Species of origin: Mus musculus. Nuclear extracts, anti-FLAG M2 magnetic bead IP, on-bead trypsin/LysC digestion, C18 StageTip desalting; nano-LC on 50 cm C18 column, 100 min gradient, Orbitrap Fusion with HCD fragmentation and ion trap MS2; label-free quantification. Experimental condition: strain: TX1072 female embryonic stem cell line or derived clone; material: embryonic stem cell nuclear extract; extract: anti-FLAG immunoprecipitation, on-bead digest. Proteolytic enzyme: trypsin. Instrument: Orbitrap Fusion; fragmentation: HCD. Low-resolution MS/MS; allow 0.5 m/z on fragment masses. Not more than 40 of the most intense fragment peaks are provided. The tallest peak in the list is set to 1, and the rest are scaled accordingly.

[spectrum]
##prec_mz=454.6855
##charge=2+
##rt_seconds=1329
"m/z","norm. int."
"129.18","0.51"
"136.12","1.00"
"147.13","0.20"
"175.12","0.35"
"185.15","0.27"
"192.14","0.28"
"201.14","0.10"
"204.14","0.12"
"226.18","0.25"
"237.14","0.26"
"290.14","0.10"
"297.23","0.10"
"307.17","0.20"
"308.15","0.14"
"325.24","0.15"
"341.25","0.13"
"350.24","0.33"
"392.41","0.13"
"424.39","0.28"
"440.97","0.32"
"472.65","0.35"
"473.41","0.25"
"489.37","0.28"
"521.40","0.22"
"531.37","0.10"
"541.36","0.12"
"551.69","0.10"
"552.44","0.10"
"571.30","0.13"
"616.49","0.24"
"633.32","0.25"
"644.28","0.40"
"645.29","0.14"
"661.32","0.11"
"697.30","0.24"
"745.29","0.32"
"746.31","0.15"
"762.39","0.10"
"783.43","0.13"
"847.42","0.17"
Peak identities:
147.13 → y1 +K
204.14 → y2 +G
307.17 → y3 +C
541.36 → y5 +SF
644.28 → y6 +C
745.29 → y7 +T
762.39 → b7
129.18 → y1-H2O
290.14 → y3-NH3
350.24 → b3-H2O
237.14 → a2
645.29 → y6+i
746.31 → y7+i
Plausible peptides:
  YTCSFCGK (0.99)
Modifications: none
Molecular formula: C39H57N9O12S2
Calculated mass: 907.3568 Da
Backbone bonds with an ion: 6 of 7
Source protein: Large ribosomal subunit protein eL43 (Rpl37a, P61514)
Protein positions: 37-44
Protein's organism: Mus musculus
Residues the ladder does not order: S4-F5